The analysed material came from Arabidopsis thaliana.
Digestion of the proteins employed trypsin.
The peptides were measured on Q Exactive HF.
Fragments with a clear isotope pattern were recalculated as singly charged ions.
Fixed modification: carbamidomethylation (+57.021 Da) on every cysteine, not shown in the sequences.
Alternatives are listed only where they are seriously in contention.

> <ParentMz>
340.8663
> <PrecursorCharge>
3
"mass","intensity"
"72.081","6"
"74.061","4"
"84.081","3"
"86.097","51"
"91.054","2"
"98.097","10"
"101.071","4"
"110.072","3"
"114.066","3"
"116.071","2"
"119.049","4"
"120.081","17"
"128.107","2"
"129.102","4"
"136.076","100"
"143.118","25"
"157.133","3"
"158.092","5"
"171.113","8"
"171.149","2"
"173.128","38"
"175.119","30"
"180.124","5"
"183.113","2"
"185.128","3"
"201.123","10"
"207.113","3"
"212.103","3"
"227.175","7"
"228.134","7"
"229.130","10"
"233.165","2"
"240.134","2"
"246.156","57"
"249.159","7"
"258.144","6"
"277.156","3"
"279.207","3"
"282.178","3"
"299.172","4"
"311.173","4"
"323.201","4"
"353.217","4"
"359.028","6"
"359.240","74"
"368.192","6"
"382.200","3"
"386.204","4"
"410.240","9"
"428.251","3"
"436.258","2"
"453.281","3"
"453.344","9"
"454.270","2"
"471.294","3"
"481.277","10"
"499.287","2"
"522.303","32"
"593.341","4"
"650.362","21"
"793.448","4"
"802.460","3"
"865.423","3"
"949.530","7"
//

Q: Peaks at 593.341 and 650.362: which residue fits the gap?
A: A difference of 57.021 is observed; it matches glycine (G), residue mass 57.021.

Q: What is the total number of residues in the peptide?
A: 10 residues in total.

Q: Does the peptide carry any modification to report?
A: No reportable modification.

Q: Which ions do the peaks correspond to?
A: 175.119 y1, 246.156 y2, 359.240 y3, 180.124 y3 2+, 522.303 y4, 593.341 y5, 650.362 y6, 201.123 b2, 258.144 b3, 428.251 b5, 499.287 b6, 158.092 y1-NH3, 229.130 y2-NH3, 183.113 b2-H2O, 240.134 b3-H2O, 353.217 b4-H2O, 410.240 b5-H2O, 481.277 b6-H2O, 74.061 a1, 173.128 a2, 471.294 a6, 143.118 internal-GI-CO, 157.133 internal-LA-CO, 171.113 internal-GI, 185.128 internal-LA, 228.134 internal-GIG, 249.159 internal-YL-CO, 277.156 internal-YL, 299.172 internal-GIGA, 72.081 immonium V, 86.097 immonium L/I, 136.076 immonium Y

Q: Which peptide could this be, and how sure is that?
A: TVGIGAYLAR
Assignment confidence: confident

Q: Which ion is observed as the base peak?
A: You are looking at immonium Y at m/z 136.076, which corresponds to the immonium ion of tyrosine.

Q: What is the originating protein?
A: Acetyl-CoA carboxylase 1 (ACC1, Q38970), residues 1741 to 1750 (other genes whose proteins hold it: 3).

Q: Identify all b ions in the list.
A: b2, b3, b5 and b6.

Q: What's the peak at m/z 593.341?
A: m/z 593.341 is labelled y5, which refers to the last 5 residues (AYLAR), charge 1+.